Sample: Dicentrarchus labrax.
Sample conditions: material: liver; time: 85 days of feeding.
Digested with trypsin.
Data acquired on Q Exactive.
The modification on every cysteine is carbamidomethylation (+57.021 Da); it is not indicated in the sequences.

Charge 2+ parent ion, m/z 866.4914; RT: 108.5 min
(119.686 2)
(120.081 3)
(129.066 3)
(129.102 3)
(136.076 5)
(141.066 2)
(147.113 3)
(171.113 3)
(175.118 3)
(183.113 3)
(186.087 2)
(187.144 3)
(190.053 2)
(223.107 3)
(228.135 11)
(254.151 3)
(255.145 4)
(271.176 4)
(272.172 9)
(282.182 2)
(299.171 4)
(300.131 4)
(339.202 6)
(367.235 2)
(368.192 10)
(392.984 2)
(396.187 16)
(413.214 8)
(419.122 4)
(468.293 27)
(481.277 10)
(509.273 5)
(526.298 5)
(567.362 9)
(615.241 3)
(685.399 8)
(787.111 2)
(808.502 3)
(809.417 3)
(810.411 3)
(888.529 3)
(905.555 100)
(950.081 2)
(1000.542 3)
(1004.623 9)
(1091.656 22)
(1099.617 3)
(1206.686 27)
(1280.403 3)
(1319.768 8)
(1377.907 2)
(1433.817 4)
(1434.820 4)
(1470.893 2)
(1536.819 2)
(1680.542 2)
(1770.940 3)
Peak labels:
129.066 internal GA
171.113 b2
175.118 y1
186.087 internal AN
228.135 b3
255.145 y2-NH3
271.176 a4
272.172 y2
299.171 b4
300.131 internal GGAN
339.202 internal PLQ
396.187 b5-NH3
413.214 b5
468.293 y4
509.273 b6-NH3
526.298 b6
567.362 y5
808.502 y7
809.417 b9-H2O
888.529 y8-NH3
905.555 y8
1004.623 y9
1091.656 y10
1206.686 y11
1319.768 y12
1433.817 y13
1434.820 y13 isotope
Sequence: LGGANLDSVPLQVPVPR (prob. 99%)
PTMs: none | Error: +0.2 ppm | Explained intensity: 75% | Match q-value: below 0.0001 | From protein: K Homology domain-containing protein (LOC127365047, A0A8P4K8F4) | Protein's organism: Dicentrarchus labrax | Residues whose order the peaks leave open: L1-G2, L11-Q12, P14-V15